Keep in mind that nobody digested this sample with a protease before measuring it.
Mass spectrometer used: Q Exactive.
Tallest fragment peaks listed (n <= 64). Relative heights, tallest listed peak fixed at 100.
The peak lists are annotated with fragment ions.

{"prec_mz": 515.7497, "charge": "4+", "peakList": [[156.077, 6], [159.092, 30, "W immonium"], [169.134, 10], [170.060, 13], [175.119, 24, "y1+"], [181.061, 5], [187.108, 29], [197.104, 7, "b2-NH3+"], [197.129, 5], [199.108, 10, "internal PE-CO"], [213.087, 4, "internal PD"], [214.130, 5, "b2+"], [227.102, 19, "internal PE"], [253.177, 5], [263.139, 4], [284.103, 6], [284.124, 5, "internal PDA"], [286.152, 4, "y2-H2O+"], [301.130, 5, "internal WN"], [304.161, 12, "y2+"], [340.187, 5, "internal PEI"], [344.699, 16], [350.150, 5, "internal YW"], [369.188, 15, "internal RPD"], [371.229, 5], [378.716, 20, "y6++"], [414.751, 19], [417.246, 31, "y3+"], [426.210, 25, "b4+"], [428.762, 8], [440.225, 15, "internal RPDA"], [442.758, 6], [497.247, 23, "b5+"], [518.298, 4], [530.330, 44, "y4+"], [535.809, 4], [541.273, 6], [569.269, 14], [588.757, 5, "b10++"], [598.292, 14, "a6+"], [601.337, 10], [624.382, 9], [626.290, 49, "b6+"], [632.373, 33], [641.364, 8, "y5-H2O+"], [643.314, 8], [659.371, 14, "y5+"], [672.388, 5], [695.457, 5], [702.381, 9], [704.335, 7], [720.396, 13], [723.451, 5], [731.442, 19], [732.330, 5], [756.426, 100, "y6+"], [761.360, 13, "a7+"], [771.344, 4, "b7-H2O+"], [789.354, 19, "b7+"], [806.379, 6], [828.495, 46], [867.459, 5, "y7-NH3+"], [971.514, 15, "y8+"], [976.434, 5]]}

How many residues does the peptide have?
It has 17 residues.

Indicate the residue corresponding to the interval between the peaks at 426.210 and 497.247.
The residue matching the gap of 71.037 is alanine (A), residue mass 71.037.

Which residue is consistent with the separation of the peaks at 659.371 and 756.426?
Taking the difference yields 97.055, in agreement with proline (P), residue mass 97.053.

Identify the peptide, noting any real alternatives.
GRPDAEYWNSQPEILER [almost certain, 99%]

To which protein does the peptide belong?
H-2 class II histocompatibility antigen, A-D beta chain (H2-Ab1, P01921, Mus musculus), residues 81 to 97; the same sequence is also encoded elsewhere (other genes: 5).

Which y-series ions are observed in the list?
y1, y2, y3, y4, y5, y6 and y8.

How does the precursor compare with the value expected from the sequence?
-3.0 ppm, based on a calculated m/z of 515.7513.

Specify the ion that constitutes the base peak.
That peak, m/z 756.426, is y6+: the last 6 residues (PEILER), charge 1+.